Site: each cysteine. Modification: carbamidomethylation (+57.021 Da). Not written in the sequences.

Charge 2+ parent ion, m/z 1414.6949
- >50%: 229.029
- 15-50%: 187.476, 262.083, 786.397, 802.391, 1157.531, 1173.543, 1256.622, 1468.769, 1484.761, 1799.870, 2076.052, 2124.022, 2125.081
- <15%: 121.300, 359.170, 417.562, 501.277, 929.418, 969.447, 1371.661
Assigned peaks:
501.277: y4
802.391: y7 +GPM(+15.99)
1173.543: y11
1371.661: y13 +VV
1484.761: y14 +L
359.170: b3 +NMI
786.397: b8
2076.052: y20-CH4SO
Suggested sequence: NMITGTAPLDGCILVVAANDGPM(+15.99)PQTR
Confidence in the match: 0.55
Not ruled out: NM(+15.99)ITGTAPLDGCILVVAANDGPMPQTR, 0.35
Too few site-determining ions to place the modification firmly.
Species: Homo sapiens | Measured neutral mass: 2827.375 Da

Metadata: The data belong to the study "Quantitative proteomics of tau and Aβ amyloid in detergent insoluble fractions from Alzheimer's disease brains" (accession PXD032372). organism=Homo sapiens. Sample details: material: frontal cortex; clinical group: Alzheimer's disease. Proteins were cut into peptides with trypsin. Run on Orbitrap Eclipse, fragmented with HCD.